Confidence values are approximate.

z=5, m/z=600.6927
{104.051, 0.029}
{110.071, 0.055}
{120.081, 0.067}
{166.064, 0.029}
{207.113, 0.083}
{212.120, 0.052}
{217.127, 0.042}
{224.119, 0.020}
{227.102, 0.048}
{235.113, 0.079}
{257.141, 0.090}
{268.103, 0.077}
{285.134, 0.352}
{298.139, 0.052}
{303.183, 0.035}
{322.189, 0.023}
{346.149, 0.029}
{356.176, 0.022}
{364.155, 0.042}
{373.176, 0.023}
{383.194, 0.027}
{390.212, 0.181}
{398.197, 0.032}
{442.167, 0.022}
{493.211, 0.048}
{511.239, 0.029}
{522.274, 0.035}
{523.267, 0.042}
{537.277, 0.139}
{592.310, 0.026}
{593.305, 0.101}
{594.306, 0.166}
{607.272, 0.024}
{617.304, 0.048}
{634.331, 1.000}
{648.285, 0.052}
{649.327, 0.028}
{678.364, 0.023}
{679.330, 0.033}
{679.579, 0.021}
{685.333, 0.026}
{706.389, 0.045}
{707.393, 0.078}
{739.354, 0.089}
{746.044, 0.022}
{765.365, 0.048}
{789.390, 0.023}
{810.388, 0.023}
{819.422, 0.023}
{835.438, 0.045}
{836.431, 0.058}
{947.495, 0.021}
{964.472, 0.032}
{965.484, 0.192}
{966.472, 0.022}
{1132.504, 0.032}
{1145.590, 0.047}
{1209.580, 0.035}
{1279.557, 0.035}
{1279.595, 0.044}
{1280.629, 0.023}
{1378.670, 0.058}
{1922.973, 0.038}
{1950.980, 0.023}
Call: FHPEHFLDAQGHFVKPEAFMPFSAGR
Conf.: fairly confident
Could also be: none in contention
Elemental formula: C141H195N37O35S
Matched intensity: 69%
Bonds covered: 12 of 25
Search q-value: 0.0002
Neutral mass: 2998.427 Da
Labelled peaks: 104.05 (imm M), 110.07 (imm H), 120.08 (imm F), 207.11 (int. FS-CO), 227.10 (int. PE), 235.11 (int. FS), 257.14 (a2), 285.13 (b2), 298.14 (int. PEA), 303.18 (y3), 373.18 (y4-NH3), 383.19 (y7++), 390.21 (y4), 398.20 (b6++), 493.21 (b4-H2O), 511.24 (b4), 537.28 (y5), 593.31 (y16+++), 617.30 (y6-NH3), 634.33 (y6), 648.29 (b5), 739.35 (int. PEHFLD), 765.37 (y7), 789.39 (b20+++), 965.48 (y9-H2O), 966.47 (y9-NH3), 1209.58 (y11), 1279.60 (b11)

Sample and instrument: Protease for the digest: trypsin.